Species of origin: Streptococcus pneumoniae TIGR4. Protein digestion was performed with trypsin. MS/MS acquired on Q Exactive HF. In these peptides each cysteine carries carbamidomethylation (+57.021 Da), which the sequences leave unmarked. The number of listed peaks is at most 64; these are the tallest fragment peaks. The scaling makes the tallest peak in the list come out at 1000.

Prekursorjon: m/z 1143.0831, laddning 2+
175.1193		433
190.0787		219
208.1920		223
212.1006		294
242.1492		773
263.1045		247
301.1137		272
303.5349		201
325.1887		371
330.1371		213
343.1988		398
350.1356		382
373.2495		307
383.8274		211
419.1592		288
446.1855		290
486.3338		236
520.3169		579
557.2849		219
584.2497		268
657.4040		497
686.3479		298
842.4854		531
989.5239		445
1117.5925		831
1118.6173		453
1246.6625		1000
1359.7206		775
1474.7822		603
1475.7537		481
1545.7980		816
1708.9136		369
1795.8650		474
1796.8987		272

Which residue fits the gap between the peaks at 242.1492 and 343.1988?
That is a gap of 101.0496, so it matches threonine (T) (residue mass 101.0477).

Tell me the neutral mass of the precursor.
Take the m/z, subtract 1.00728, multiply what remains by 2, and you get 2284.152 Da.

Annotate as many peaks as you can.
y11 1246.6625
y10 1117.5925
y14 1545.7980
y12 1359.7206
b2 242.1492
y13 1474.7822
y8 842.4854
y6 657.4040
y16 1795.8650
y1 175.1193
b3 343.1988
int YAD 350.1356
b3-H2O 325.1887
y3 373.2495
y4 486.3338

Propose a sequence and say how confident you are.
1. IQTFSYADIEQFNAGNLVVR: 99%

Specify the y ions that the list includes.
y1, y3, y4, y6, y8, y10, y11, y12, y13, y14 and y16.